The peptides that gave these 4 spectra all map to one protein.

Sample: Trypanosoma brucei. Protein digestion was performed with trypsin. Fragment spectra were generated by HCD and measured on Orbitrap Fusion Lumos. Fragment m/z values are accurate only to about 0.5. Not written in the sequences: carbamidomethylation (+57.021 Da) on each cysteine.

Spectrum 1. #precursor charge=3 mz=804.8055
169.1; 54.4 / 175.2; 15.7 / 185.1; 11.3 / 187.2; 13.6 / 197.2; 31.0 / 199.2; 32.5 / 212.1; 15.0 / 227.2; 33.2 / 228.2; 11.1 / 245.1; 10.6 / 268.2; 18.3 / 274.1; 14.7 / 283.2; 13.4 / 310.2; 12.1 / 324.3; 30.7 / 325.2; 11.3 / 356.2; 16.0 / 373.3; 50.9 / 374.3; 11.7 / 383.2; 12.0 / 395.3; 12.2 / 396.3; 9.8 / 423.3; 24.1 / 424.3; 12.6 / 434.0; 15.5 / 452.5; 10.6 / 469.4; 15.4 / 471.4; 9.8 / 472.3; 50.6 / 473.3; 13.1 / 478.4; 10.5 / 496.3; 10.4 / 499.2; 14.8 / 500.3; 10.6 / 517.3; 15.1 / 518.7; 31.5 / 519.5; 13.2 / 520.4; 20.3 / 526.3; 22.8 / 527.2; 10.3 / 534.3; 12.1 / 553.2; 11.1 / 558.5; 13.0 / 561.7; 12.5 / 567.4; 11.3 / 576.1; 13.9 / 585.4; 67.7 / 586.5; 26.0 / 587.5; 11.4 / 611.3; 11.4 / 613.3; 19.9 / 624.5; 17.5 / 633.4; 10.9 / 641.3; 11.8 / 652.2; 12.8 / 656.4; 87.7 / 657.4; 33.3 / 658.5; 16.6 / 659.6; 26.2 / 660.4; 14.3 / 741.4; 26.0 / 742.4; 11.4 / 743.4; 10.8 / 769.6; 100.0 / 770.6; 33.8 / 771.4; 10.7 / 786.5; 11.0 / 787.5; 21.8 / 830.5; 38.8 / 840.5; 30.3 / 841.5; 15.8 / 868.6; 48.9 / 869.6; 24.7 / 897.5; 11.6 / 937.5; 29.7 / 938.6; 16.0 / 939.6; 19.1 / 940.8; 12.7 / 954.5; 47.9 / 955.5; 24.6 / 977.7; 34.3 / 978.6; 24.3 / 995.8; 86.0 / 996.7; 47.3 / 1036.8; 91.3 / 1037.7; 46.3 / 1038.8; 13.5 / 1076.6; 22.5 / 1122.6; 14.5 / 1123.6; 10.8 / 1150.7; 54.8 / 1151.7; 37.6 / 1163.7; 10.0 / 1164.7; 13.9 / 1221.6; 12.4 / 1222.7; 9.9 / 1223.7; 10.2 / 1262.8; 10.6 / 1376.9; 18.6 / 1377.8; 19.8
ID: ILPVPPSTTEGAVNPAVLAIVPTR (0.99)
Peak identities: 175.2 [y1], 187.2 [y3^2], 199.2 [a2], 227.2 [b2], 324.3 [b3], 356.2 [y3-17], 373.3 [y3], 374.3 [y3+i], 395.3 [a4], 423.3 [b4], 472.3 [y4], 473.3 [y4+i], 520.4 [b5], 567.4 [y5-18], 576.1 [y11^2], 585.4 [y5], 586.5 [y5+i], 656.4 [y6], 657.4 [y6+i], 769.6 [y7], 770.6 [y7+i], 787.5 [b8-18], 868.6 [y8], 869.6 [y8+i], 939.6 [y9], 940.8 [y9+i], 995.8 [y20^2], 1036.8 [y10], 1037.7 [y10+i], 1150.7 [y11], 1151.7 [y11+i], 1163.7 [b12], 1262.8 [b13], 1376.9 [b14], 1377.8 [y14]

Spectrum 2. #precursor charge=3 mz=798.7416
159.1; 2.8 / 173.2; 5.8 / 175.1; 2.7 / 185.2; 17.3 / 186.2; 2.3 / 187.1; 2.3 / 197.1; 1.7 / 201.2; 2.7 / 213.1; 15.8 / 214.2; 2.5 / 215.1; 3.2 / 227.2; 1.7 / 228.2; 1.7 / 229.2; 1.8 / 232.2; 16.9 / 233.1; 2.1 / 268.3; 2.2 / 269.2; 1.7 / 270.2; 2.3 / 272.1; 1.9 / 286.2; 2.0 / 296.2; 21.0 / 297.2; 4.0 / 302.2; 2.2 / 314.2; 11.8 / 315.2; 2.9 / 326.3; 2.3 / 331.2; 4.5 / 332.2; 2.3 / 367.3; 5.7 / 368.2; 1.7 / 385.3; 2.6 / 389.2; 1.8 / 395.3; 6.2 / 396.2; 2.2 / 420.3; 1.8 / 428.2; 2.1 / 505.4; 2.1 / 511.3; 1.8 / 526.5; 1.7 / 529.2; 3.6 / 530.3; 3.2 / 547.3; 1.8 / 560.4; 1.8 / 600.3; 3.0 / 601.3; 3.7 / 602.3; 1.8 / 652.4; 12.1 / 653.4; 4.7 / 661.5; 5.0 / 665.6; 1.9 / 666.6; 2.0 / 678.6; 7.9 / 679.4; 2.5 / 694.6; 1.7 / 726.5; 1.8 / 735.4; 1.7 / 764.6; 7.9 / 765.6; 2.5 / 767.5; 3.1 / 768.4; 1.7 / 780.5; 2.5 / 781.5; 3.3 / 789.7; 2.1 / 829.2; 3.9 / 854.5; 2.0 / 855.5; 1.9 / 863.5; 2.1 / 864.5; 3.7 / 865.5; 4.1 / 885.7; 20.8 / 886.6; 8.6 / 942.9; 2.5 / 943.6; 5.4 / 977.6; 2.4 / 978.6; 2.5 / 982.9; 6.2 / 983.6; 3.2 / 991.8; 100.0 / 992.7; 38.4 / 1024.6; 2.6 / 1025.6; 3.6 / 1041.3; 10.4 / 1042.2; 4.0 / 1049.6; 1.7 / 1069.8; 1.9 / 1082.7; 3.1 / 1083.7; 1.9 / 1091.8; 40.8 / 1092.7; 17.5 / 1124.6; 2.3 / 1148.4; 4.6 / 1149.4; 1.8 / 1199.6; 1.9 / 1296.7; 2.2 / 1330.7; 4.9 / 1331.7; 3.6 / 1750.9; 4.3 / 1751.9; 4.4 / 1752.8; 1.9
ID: VLTVPDLEGDRFTALDFSADGR (0.99)
Peak identities: 175.1 [y1], 185.2 [a2], 213.1 [b2], 215.1 [y2-17], 232.2 [y2], 296.2 [b3-18], 314.2 [b3], 385.3 [a4], 395.3 [b4-18], 396.2 [b4-18+i], 505.4 [y5], 600.3 [y11^2], 652.4 [y6], 653.4 [y6+i], 678.6 [y12^2], 764.6 [y14^2], 767.5 [y7], 768.4 [y7+i], 829.2 [y15^2], 885.7 [y16^2], 942.9 [y17^2], 991.8 [y18^2], 1024.6 [b19^2], 1041.3 [y19^2], 1091.8 [y20^2], 1148.4 [y21^2], 1199.6 [y11]

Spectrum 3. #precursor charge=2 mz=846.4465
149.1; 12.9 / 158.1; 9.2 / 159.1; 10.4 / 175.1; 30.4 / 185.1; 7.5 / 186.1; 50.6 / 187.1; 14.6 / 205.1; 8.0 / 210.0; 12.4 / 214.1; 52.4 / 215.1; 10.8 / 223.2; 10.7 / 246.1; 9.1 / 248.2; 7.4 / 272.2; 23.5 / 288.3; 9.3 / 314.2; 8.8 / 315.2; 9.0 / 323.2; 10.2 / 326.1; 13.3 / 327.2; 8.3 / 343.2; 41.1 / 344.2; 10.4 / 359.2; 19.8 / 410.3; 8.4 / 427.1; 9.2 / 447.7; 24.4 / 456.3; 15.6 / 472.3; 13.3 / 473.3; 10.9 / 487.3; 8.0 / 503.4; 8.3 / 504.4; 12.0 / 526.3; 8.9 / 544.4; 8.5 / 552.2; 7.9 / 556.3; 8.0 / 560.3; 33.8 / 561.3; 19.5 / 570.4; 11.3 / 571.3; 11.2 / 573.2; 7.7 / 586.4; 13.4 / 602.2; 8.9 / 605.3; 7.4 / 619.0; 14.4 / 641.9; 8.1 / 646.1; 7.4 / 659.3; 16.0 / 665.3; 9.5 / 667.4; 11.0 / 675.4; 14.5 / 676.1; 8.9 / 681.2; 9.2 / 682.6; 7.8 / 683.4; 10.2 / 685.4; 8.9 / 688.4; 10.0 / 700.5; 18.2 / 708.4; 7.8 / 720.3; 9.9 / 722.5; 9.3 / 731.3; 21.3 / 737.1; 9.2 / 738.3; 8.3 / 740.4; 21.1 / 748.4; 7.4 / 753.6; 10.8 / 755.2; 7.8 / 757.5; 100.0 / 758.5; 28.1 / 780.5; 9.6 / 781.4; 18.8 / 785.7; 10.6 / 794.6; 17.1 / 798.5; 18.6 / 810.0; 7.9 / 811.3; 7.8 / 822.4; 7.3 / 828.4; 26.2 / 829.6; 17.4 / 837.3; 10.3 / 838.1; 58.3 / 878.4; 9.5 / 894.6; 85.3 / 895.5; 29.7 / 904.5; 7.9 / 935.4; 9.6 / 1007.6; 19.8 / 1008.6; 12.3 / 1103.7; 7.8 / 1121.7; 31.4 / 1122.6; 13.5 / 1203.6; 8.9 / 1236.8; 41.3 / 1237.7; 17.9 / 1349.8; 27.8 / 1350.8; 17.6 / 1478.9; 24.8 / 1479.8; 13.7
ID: NVELDNLHGNNIALR (0.99)
Peak identities: 175.1 [y1], 186.1 [a2], 214.1 [b2], 288.3 [y2], 315.2 [a3], 326.1 [b3-17], 343.2 [b3], 359.2 [y3], 456.3 [b4], 472.3 [y4], 504.4 [y9^2], 571.3 [b5], 586.4 [y5], 619.0 [y11^2], 667.4 [b6-18 or b12^2], 675.4 [y12^2], 682.6 [y6-18], 683.4 [y6-17], 685.4 [b6], 700.5 [y6], 757.5 [y7], 758.5 [y7+i], 780.5 [b7-18 or y14-18^2], 781.4 [b7-17], 798.5 [b7], 894.6 [y8], 895.5 [y8+i], 935.4 [b8], 1007.6 [y9], 1008.6 [y9+i], 1103.7 [y10-18], 1121.7 [y10], 1122.6 [y10+i], 1203.6 [b11-17], 1236.8 [y11], 1237.7 [y11+i], 1349.8 [y12], 1350.8 [y12+i], 1478.9 [y13], 1479.8 [y13+i]

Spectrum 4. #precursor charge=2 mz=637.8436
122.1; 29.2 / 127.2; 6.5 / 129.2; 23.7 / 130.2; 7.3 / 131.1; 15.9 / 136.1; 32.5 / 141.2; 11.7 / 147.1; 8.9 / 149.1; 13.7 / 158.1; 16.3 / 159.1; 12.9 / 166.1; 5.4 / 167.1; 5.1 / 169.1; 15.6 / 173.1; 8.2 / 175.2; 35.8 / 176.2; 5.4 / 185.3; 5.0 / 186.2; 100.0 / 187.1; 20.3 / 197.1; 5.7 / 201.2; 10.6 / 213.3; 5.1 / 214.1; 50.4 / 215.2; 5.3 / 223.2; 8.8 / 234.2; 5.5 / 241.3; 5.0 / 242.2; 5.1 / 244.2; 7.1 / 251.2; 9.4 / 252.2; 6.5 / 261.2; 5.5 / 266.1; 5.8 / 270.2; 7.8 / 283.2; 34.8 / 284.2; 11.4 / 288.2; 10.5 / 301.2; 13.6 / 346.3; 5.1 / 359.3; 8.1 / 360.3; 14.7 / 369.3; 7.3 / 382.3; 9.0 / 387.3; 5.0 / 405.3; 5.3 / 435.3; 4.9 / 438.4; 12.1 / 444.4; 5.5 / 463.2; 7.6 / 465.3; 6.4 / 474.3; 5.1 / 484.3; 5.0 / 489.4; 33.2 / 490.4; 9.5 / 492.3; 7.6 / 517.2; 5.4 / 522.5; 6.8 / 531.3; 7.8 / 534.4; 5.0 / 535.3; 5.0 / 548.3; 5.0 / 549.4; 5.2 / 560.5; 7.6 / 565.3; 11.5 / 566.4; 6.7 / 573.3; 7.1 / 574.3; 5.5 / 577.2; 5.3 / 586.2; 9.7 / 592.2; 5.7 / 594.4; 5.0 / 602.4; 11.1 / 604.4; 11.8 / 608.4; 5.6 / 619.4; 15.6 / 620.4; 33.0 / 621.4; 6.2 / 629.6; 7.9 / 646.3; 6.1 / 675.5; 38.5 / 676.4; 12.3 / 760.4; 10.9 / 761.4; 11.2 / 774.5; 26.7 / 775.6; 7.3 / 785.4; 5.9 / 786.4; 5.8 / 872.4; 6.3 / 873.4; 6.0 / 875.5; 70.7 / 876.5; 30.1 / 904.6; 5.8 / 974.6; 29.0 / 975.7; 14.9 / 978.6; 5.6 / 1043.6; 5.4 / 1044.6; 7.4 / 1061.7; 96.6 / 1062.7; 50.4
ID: NVSVTVADEGKR (0.99)
Peak identities: 158.1 [y1-17], 175.2 [y1], 186.2 [a2], 197.1 [b2-17], 214.1 [b2], 283.2 [b3-18], 301.2 [b3], 360.3 [y3], 382.3 [b4-18], 438.4 [y8^2], 484.3 [b5-17], 489.4 [y4], 490.4 [y4+i], 531.3 [y10^2], 604.4 [y5], 675.5 [y6], 676.4 [y6+i], 774.5 [y7], 775.6 [y7+i], 875.5 [y8], 876.5 [y8+i], 974.6 [y9], 975.7 [y9+i], 1043.6 [y10-18], 1044.6 [y10-17], 1061.7 [y10], 1062.7 [y10+i]

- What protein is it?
  Uncharacterized protein (30M24.175, Q586S4).

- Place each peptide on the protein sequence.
  VLTVPDLEGDRFTALDFSADGR (101-122), ILPVPPSTTEGAVNPAVLAIVPTR (271-294), NVELDNLHGNNIALR (1106-1120), NVSVTVADEGKR (1257-1268).

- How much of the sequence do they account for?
  5% of the sequence (73 out of 1340 residues).